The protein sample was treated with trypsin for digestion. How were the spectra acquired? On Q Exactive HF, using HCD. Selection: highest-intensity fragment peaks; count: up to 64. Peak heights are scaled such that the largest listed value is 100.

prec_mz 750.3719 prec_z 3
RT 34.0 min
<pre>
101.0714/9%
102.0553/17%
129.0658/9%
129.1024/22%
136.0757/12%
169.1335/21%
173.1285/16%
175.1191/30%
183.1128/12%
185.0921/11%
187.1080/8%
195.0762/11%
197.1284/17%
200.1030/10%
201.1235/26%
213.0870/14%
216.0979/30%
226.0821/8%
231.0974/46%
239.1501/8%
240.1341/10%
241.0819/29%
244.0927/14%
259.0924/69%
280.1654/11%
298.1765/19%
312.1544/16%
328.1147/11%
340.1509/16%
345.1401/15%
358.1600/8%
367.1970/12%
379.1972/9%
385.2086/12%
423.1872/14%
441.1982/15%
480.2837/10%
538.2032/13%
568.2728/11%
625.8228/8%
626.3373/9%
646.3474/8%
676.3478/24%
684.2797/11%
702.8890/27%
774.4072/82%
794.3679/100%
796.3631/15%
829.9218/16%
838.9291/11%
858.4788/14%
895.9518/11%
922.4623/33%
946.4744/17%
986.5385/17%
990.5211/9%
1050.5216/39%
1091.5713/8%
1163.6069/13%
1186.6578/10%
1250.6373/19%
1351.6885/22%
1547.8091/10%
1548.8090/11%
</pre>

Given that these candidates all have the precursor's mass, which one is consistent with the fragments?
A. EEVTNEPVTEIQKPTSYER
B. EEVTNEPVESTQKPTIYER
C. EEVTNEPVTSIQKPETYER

C - EEVTNEPVTSIQKPETYER. A count of matched b and y ions gives 12 for A, 10 for B and 17 for C.

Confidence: high
Fragment annotation: y1 at 175.12 | y4 at 568.27 | y6 at 794.37 | y7 at 922.46 | y8 at 1050.52 | y9 at 1163.61 | y10 at 1250.64 | y10^2 at 625.82 | y11 at 1351.69 | y11^2 at 676.35 | y13 at 1547.81 | y13^2 at 774.41 | y14^2 at 838.93 | y15^2 at 895.95 | y16^2 at 946.47 | b2 at 259.09 | b3 at 358.16 | y14-H2O^2 at 829.92 | b2-H2O at 241.08 | b3-H2O at 340.15 | b4-H2O at 441.20 | b6-H2O at 684.28 | a1 at 102.06 | a2 at 231.10 | int(PV-CO) at 169.13 | int(VT-CO) at 173.13 | int(VT-H2O) at 183.11 | int(PV) at 197.13 | int(VT) at 201.12 | int(TN) at 216.10 | int(NE-H2O) at 226.08 | int(NE) at 244.09 | int(PVT-H2O) at 280.17 | int(PVT) at 298.18 | int(TNE) at 345.14 | int(PVTS) at 385.21 | imm. Q at 101.07 | imm. Y at 136.08 | y13 isotope at 1548.81